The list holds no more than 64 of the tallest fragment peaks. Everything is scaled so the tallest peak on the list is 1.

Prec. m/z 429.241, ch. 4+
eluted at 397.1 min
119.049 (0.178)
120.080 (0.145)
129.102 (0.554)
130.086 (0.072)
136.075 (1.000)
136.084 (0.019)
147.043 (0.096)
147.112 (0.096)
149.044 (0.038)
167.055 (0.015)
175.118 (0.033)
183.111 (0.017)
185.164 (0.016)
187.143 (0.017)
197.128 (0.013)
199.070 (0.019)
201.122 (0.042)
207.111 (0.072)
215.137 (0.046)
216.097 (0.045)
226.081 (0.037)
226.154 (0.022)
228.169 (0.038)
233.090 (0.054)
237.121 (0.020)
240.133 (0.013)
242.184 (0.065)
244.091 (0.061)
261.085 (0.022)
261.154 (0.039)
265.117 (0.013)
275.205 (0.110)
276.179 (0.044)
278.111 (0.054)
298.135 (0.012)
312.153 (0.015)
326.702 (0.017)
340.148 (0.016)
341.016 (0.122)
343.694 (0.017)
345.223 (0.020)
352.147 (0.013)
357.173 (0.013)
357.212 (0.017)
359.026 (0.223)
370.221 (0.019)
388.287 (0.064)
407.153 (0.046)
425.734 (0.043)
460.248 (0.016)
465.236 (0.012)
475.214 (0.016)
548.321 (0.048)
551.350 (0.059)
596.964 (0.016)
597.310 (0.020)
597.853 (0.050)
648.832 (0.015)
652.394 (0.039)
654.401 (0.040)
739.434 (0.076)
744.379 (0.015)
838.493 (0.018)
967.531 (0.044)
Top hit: YNEIVKEVSTYIKK [very strong]
Modifications: none | Calculated mass: 1712.9349 Da | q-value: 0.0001 | Observed mass: 1712.935 Da
Fragment assignments:
129.102: y1-H2O
130.086: y1-NH3
136.075: Imm-Y
147.112: y1
216.097: internal-NE-CO
226.081: internal-NE-H2O
228.169: internal-VK
237.121: internal-TY-CO
242.184: internal-IK
244.091: internal-NE
261.085: b2-NH3
265.117: internal-TY
275.205: y2
276.179: y4(2+)
278.111: b2
326.702: y5(2+)
352.147: internal-STY
357.173: internal-NEI
357.212: internal-VKE
370.221: y6(2+)
388.287: y3
407.153: b3
548.321: y9(2+)
551.350: y4
597.853: y10(2+)
652.394: y5
654.401: y11(2+)
739.434: y6
838.493: y7
967.531: y8

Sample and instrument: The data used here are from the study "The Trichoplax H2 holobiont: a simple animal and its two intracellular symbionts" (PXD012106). The material is from Trichoplax sp. H2. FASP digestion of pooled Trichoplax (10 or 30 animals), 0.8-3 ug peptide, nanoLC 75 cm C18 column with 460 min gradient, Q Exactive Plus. Recorded for this sample: material: whole animals. Proteins were subjected to digestion with trypsin. Fragmentation technique: HCD.